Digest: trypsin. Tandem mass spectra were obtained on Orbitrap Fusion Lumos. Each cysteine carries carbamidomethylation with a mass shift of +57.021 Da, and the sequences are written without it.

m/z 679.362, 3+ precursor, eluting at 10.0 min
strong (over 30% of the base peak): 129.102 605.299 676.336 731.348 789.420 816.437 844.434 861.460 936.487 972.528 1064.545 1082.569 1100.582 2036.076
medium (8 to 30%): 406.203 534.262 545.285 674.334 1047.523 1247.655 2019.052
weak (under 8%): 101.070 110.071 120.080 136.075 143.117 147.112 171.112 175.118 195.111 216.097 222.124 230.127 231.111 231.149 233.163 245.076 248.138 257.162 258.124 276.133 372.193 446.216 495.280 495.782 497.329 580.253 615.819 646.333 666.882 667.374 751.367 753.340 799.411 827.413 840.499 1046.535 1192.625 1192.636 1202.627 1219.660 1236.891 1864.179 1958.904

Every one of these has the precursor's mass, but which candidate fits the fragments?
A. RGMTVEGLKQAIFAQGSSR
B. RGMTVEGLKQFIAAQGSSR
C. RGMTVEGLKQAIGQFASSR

B, that is, RGMTVEGLKQFIAAQGSSR.

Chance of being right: 99%
Peak labels: 101.070 = immonium Q | 120.080 = immonium F | 143.117 = int GL-28 | 171.112 = int GL | 175.118 = y1 | 248.138 = int QF-28 | 257.162 = int KQ | 276.133 = int QF | 406.203 = y4 | 446.216 = b4 | 534.262 = y5 | 545.285 = b5 | 605.299 = y6 | 615.819 = b11-17^2 | 646.333 = a6 | 674.334 = b6 | 676.336 = y7 | 731.348 = b7 | 789.420 = y8 | 816.437 = a8 | 827.413 = b8-17 | 844.434 = b8 | 936.487 = y9 | 972.528 = b9 | 1046.535 = y10-18 | 1047.523 = y10-17 | 1064.545 = y10 | 1082.569 = b10-18 | 1100.582 = b10 | 1192.636 = y11 | 1219.660 = a11 | 1247.655 = b11 | 2036.076 = parent